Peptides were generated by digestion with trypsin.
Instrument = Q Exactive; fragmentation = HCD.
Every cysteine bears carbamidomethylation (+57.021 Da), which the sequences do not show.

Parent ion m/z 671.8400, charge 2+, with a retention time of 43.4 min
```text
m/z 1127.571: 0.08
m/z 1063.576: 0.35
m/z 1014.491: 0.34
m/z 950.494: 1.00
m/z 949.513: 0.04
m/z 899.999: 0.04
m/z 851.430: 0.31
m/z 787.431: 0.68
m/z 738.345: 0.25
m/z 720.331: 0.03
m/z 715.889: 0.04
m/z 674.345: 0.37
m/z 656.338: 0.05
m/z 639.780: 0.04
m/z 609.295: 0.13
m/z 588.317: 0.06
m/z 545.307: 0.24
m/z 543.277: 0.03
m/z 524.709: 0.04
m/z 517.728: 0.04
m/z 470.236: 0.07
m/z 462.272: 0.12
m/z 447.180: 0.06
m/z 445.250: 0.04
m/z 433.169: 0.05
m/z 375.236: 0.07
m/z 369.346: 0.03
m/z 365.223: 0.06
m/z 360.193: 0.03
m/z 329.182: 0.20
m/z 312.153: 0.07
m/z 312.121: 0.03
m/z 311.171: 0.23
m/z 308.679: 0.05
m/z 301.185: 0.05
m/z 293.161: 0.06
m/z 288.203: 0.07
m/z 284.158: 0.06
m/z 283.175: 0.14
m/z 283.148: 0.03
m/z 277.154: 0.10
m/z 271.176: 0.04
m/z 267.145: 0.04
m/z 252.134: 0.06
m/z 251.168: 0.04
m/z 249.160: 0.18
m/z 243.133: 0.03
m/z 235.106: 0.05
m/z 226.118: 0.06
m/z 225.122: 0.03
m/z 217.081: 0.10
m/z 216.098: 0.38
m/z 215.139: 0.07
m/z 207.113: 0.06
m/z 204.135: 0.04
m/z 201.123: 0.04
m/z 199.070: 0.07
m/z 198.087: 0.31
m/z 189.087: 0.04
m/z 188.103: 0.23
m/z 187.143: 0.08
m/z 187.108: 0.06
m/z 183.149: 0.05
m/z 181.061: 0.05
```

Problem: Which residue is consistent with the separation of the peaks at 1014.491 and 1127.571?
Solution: The step is 113.080; leucine or isoleucine (L/I) has residue mass 113.084 and matches it.

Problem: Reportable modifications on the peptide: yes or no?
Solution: Yes, specifically oxidation on M7.

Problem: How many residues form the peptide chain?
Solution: 11 residues.

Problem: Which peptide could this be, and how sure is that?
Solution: NTLYLEM[Oxidation]SSLR
Conf.: 0.99

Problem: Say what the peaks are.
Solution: 188.103 (a2), 198.087 (b2-H2O), 199.070 (b2-NH3), 216.098 (b2), 271.176 (y2-NH3), 288.203 (y2), 301.185 (a3), 311.171 (b3-H2O), 312.153 (b3-NH3), 329.182 (b3), 375.236 (y3), 462.272 (y4), 545.307 (y5-CH4SO), 674.345 (y6-CH4SO), 720.331 (y6-H2O), 738.345 (y6), 787.431 (y7-CH4SO), 851.430 (y7), 950.494 (y8-CH4SO), 1014.491 (y8), 1063.576 (y9-CH4SO), 1127.571 (y9)

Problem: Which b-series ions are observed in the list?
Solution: b2 and b3.

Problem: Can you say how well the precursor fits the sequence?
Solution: Referenced to the computed m/z of 671.8372, the error is +4.2 ppm.

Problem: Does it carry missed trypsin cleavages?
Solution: No, none.